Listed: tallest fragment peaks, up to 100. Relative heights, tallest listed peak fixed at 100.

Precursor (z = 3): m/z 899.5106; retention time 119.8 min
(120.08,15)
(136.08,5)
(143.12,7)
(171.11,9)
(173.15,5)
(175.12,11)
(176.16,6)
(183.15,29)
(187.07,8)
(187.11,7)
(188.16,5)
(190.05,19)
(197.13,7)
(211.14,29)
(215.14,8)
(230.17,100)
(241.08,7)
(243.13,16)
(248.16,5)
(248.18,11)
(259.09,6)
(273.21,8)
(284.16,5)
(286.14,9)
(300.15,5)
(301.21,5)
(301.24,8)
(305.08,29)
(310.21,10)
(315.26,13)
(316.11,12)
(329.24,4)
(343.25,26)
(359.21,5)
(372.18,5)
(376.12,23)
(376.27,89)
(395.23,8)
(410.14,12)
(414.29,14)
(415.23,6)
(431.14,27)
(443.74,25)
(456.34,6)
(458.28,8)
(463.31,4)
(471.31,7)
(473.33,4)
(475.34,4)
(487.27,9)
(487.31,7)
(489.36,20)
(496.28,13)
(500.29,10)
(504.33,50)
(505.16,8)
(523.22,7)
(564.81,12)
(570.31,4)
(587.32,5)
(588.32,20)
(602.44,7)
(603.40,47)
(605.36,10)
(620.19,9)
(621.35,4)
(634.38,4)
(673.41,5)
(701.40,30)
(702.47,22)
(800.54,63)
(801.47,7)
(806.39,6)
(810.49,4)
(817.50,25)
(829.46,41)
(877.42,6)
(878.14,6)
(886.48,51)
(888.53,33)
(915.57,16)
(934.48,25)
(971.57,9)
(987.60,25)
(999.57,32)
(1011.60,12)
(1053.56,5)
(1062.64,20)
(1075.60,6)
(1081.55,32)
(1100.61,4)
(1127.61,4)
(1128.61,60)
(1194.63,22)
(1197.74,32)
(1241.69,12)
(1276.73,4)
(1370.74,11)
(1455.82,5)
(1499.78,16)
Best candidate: (tmt)-EQTLQGLEIEEPIVADVVQK(tmt) [confident, 99%]
Modified residues: a TMT 6/10/11-plex tag on the N-terminus and a TMT 6/10/11-plex tag on K20; Mass error: +1.9 ppm; Protein: Phosphopantothenoylcysteine synthetase, isoform C (Ppcs, E2QD26); Protein's organism: Drosophila melanogaster; Measured neutral mass: 2695.510 Da
Peak identities: 376.27 (y1 +K(tmt)), 504.33 (y2 +Q), 603.40 (y3 +V), 702.47 (y4 +V), 817.50 (y5 +D), 888.53 (y6 +A), 987.60 (y7 +V), 1197.74 (y9 +PI), 1455.82 (y11 +EE), 359.21 (b1 +(tmt)-E), 487.27 (b2 +Q), 588.32 (b3 +T), 701.40 (b4 +L), 829.46 (b5 +Q), 886.48 (b6 +G), 999.57 (b7 +L), 1128.61 (b8 +E), 1241.69 (b9 +I), 1370.74 (b10 +E), 1499.78 (b11 +E), 487.31 (y2-NH3), 570.31 (b3-H2O), 673.41 (a4), 801.47 (a5), 971.57 (a7), 1100.61 (a8), 286.14 (int. VAD), 300.15 (int. GLE), 310.21 (int. PIV), 372.18 (int. EIE), 496.28 (int. PIVAD), 230.17 (cleaved tag)

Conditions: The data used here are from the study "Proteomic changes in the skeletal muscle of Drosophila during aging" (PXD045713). Source organism: Drosophila melanogaster. Conditions of this sample: run type: fraction series; strain: w1118; material: thorax (skeletal muscle), male; mixed conditions: age 1 week and 8 weeks; fraction: 6. Enzymatic digestion was performed using trypsin. Spectra from Orbitrap Fusion, fragmentation method HCD.